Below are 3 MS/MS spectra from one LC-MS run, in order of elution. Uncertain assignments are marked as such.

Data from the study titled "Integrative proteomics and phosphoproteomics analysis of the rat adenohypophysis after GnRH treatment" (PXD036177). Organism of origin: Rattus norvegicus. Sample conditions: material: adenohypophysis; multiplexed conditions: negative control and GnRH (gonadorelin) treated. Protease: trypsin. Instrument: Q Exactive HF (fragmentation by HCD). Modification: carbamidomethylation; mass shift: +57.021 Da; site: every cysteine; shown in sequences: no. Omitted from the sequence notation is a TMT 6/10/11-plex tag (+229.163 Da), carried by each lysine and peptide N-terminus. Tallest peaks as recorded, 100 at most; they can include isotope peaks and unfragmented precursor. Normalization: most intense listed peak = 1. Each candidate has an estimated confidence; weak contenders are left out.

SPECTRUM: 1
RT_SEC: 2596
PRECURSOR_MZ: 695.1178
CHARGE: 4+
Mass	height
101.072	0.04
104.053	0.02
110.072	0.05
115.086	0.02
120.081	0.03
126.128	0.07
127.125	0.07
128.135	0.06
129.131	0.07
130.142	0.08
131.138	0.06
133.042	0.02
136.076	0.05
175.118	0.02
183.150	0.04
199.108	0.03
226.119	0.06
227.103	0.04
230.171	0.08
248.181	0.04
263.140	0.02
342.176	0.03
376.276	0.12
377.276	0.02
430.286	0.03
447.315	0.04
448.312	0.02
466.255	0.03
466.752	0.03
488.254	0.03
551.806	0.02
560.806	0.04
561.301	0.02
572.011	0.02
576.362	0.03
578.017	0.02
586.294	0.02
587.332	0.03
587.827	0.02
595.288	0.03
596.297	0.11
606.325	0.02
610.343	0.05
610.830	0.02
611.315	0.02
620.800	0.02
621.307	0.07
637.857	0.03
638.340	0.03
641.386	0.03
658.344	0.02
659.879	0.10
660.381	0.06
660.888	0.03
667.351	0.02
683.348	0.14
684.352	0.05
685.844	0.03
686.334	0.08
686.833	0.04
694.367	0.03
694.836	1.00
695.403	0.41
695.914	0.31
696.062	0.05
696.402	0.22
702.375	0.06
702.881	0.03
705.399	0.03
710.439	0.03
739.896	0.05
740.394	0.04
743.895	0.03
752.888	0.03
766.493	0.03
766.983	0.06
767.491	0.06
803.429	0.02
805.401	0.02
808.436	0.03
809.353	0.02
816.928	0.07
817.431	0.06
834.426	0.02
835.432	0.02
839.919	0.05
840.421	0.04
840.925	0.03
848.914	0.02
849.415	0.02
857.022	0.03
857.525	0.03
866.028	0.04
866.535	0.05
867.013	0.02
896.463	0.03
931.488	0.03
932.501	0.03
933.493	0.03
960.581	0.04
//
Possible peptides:
- KEMSADVVCMSLANVPPGEQR as its M+1 isotope | fairly confident
Interpreted peaks: 175.12 is y(1) | 586.29 is y(5) | 683.35 is y(6) | 342.18 is y(6)(2+) | 896.46 is y(8) | 560.81 is b(6)(2+) | 610.34 is b(7)(2+) | 659.88 is b(8)(2+) | 739.90 is b(9)(2+) | 805.40 is b(10)(2+) | 848.91 is b(11)(2+) | 551.81 is b(6)-18(2+) | 839.92 is b(11)-18(2+) | 101.07 is imm(Q) | 104.05 is imm(M) | 133.04 is imm(C(cam)) | 230.17 is tag ion | 126.13 is reporter | 127.13 is reporter | 128.14 is reporter | 129.13 is reporter | 130.14 is reporter | 131.14 is reporter | 660.38 is b(8)(2+) 13C | 660.89 is b(8)(2+) 13C2 | 684.35 is y(6) 13C | 740.39 is b(9)(2+) 13C | 840.42 is b(11)-18(2+) 13C | 840.93 is b(11)-18(2+) 13C2 | 849.42 is b(11)(2+) 13C

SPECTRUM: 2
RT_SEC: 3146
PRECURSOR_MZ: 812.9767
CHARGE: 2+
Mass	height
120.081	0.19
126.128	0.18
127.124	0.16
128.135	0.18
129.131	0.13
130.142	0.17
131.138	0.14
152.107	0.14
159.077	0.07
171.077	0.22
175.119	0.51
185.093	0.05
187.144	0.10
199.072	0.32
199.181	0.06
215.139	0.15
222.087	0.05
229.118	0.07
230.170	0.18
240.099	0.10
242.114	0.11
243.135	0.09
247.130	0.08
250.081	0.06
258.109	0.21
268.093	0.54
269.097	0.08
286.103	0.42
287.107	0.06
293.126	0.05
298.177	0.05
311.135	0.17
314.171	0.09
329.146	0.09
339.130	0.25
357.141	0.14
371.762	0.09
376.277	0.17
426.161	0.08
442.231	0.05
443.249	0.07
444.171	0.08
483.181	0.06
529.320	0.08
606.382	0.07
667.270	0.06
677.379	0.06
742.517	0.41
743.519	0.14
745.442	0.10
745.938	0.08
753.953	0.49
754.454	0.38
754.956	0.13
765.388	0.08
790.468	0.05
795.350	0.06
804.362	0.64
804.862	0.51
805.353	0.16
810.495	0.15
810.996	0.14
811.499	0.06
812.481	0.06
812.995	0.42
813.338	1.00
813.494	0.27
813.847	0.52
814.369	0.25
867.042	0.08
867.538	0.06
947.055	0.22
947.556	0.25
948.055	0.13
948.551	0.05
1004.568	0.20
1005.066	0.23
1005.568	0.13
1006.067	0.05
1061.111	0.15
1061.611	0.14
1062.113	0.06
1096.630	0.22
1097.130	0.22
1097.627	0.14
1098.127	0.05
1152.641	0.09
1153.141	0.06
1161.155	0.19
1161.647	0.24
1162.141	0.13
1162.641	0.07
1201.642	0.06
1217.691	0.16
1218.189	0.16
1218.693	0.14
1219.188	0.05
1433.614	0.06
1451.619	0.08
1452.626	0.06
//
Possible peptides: no confident match

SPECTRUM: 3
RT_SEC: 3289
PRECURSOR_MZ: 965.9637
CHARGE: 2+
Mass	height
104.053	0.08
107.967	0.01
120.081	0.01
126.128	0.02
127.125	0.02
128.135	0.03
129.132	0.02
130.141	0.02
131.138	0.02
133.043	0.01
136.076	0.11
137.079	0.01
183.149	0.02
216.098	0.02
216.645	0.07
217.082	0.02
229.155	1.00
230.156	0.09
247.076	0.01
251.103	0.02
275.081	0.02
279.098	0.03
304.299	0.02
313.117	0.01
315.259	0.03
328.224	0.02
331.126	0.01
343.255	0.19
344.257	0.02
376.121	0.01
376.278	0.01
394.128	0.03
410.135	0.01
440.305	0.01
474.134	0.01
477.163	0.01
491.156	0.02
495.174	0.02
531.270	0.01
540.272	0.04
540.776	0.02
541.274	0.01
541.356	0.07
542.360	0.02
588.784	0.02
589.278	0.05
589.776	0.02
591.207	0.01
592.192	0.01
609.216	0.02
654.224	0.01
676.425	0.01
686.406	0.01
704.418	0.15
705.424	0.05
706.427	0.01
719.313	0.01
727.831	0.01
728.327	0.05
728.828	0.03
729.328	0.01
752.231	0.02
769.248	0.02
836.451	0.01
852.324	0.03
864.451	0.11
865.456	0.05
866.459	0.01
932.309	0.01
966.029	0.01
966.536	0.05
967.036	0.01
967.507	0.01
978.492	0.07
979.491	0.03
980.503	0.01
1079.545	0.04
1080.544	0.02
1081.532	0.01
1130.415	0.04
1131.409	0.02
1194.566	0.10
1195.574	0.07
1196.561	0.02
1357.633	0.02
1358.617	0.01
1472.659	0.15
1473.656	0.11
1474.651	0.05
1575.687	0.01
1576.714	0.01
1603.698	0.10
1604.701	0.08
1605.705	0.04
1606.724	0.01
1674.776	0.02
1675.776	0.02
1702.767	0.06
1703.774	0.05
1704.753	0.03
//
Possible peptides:
- LPTYCNTDYDMVPL | confident
Interpreted peaks: 229.16 is y(2) | 328.22 is y(3) | 343.26 is b(1) | 440.31 is b(2) | 541.36 is b(3) | 704.42 is b(4) | 864.45 is b(5) | 978.49 is b(6) | 1079.55 is b(7) | 1194.57 is b(8) | 1357.63 is b(9) | 1472.66 is b(10) | 1603.70 is b(11) | 1702.77 is b(12) | 686.41 is b(4)-18 | 315.26 is a(1) | 676.43 is a(4) | 836.45 is a(5) | 1674.78 is a(12) | 216.10 is int(NT) | 217.08 is int(TD) | 247.08 is int(DM) | 251.10 is int(DY-28) | 275.08 is int(CN) | 279.10 is int(DY) | 313.12 is int(NTD-18) | 331.13 is int(NTD) | 394.13 is int(DYD) | 491.16 is int(CNTD) | 495.17 is int(TDYD) | 104.05 is imm(M) | 133.04 is imm(C(cam)) | 136.08 is imm(Y) | 126.13 is reporter | 127.13 is reporter | 128.14 is reporter | 129.13 is reporter | 130.14 is reporter | 131.14 is reporter | 137.08 is imm(Y) 13C | 230.16 is y(2) 13C | 344.26 is b(1) 13C | 542.36 is b(3) 13C | 705.42 is b(4) 13C | 706.43 is b(4) 13C2 | 865.46 is b(5) 13C | 866.46 is b(5) 13C2 | 979.49 is b(6) 13C | 980.50 is b(6) 13C2 | 1080.54 is b(7) 13C | 1195.57 is b(8) 13C | 1473.66 is b(10) 13C | 1474.65 is b(10) 13C2 | 1604.70 is b(11) 13C | 1605.71 is b(11) 13C2 | 1675.78 is a(12) 13C | 1703.77 is b(12) 13C